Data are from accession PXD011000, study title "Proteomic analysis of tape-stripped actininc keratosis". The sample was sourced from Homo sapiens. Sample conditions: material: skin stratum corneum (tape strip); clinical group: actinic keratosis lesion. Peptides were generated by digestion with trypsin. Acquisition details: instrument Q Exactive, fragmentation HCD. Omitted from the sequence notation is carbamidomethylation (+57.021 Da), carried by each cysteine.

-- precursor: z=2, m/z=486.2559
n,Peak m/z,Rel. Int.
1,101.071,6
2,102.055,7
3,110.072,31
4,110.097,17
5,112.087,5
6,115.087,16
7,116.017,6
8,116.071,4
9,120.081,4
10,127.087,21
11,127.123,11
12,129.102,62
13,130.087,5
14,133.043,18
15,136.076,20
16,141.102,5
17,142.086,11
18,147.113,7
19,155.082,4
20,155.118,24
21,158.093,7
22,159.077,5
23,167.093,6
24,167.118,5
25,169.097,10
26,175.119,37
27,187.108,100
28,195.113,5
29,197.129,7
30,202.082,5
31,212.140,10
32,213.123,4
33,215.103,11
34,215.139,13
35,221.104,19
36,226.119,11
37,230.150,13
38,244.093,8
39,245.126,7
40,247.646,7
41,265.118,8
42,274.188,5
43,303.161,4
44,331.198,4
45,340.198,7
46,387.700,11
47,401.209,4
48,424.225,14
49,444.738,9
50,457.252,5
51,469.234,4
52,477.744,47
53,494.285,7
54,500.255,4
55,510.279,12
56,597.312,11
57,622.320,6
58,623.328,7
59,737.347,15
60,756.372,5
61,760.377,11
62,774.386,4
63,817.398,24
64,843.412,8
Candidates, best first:
1. [Delta:H(2)C(2)]-KGYSPTHR (80%)
Peak identities:
precursor-NH3++: 477.744
y1: 175.119
imm. H: 110.072
y7: 817.398
b1: 155.118
imm. Y: 136.076
y4: 510.279
y5: 597.312
a1: 127.123
y6: 760.377
b2: 212.140
y1-NH3: 158.093
b2-NH3: 195.113
imm. R-NH3: 112.087